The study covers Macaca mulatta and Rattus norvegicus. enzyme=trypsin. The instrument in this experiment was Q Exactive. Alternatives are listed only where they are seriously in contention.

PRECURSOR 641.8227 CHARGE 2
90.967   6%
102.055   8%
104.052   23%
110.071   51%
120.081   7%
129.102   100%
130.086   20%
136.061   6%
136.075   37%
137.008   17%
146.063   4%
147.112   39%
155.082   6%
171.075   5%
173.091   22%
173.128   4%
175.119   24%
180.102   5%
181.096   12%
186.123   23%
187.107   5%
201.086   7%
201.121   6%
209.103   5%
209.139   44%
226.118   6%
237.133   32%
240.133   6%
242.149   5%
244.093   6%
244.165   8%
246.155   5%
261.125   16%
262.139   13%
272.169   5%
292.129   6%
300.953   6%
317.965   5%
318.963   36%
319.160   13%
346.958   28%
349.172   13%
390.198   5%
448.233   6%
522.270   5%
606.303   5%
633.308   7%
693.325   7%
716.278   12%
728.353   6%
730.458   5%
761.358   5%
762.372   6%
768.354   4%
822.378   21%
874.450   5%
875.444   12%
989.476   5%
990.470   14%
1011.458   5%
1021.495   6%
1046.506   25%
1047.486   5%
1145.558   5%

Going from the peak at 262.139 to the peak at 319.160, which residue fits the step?
The separation is 57.021, consistent with glycine (G) at residue mass 57.021.

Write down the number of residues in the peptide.
The peptide has 13 residues.

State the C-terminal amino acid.
Aspartate, i.e. D.

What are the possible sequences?
#1 HVGDLGNVTAGKD - 99%

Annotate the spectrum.
262.139 is y2, 319.160 is y3, 390.198 is y4, 761.358 is y8, 874.450 is y9, 989.476 is y10, 1046.506 is y11, 1145.558 is y12, 237.133 is b2, 522.270 is b5, 693.325 is b7, 1021.495 is b11, 875.444 is b9-H2O, 209.139 is a2, 633.308 is p-NH3++, 110.071 is immonium H

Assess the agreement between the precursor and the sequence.
By calculation the m/z is 641.8229, which means an error of -0.4 ppm.

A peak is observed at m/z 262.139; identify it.
The signal at m/z 262.139 is annotated y2: the last 2 residues (KD), charge 1+.